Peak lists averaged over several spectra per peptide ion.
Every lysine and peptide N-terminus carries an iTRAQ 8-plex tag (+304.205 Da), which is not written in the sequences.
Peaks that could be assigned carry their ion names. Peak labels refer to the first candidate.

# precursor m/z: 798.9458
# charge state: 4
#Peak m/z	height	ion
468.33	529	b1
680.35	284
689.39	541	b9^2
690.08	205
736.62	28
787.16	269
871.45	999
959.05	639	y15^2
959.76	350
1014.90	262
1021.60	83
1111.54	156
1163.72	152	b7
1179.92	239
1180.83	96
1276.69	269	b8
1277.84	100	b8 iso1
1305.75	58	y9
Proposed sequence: YPLNEELLTEAPNVNESAVQLIK
Estimated confidence: 60%

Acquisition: Organism: Arabidopsis thaliana. Fragmentation technique: CID. Low-resolution MS/MS; allow 0.5 m/z on fragment masses.